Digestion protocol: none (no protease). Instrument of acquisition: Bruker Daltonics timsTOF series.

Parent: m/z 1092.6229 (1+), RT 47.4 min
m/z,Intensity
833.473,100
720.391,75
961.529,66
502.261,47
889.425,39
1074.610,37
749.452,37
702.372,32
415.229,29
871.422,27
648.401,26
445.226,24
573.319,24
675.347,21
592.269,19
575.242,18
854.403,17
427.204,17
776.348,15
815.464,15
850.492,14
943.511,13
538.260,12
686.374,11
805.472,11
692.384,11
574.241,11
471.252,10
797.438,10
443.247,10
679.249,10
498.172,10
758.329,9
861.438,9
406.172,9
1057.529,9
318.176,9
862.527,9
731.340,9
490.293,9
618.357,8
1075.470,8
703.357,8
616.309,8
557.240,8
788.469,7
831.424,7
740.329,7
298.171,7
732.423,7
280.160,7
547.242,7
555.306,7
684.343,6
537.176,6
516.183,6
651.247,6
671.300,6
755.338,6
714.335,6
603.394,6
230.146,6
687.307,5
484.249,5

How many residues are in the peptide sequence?
It has 9 residues.

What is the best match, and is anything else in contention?
ETITKFLQL
Confidence in the match: 99%
Lower-ranked matches: none in contention

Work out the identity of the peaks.
833.473 is b7, 720.391 is b6, 961.529 is b8, 1074.610 is prec-H2O, 749.452 is y6, 702.372 is b6-H2O, 648.401 is y5, 445.226 is b4, 573.319 is b5, 815.464 is b7-H2O, 943.511 is b8-H2O, 805.472 is a7, 692.384 is a6, 862.527 is y7, 490.293 is internal ITKF, 703.357 is b6-NH3, 732.423 is y6-NH3, 555.306 is b5-H2O, 230.146 is internal TK
Probably co-isolated: SVFSGNPSIW, charge 1, m/z 1093.53; its peaks: 318.176 is y2, 502.261 is y4, 592.269 is b6, 616.309 is y5, 776.348 is b8, 889.425 is b9